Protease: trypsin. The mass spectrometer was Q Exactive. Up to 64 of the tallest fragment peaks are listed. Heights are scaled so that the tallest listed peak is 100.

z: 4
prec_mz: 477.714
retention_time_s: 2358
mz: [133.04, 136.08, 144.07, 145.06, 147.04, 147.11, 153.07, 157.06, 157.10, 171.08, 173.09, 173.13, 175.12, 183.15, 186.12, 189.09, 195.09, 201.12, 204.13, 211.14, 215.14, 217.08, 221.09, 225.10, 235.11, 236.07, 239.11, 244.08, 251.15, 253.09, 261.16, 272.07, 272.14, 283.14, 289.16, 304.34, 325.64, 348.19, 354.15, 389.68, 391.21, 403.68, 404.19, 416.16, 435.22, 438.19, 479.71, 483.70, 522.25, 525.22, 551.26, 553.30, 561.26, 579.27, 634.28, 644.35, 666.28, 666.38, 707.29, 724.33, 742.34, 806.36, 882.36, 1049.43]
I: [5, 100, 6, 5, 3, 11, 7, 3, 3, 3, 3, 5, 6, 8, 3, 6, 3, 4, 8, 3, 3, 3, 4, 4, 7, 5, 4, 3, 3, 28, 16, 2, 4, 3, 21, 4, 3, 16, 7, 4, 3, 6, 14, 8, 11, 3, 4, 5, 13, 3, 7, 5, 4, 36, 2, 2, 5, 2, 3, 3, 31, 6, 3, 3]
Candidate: DHYPHGVC(cam)TVYGSSSGGK
Conf.: confident
PTMs: carbamidomethylation on C8
Formula: C81H118N24O28S
Theoretical neutral mass: 1906.8268 Da
Explained intensity: 69%
Backbone bonds with an ion: 14 of 17
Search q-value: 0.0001
Measured neutral mass: 1906.827 Da
Ion assignments:
imm(C(cam)): 133.04
imm(Y): 136.08
int(GS): 145.06
y1: 147.11
int(GV): 157.10
int(TV-CO): 173.13
y2-H2O: 186.12
int(HG): 195.09
int(TV): 201.12
y2: 204.13
int(YG): 221.09
a2: 225.10
b2: 253.09
y3: 261.16
b5(2+): 325.64
y4: 348.19
b6(2+): 354.15
int(PHGV): 391.21
b7(2+): 403.68
b3: 416.16
y5: 435.22
b8(2+): 483.70
y6: 522.25
b9-H2O(2+): 525.22
y7-H2O: 561.26
y7: 579.27
b6: 707.29
y8-H2O: 724.33
y8: 742.34
b7: 806.36
b9-H2O: 1049.43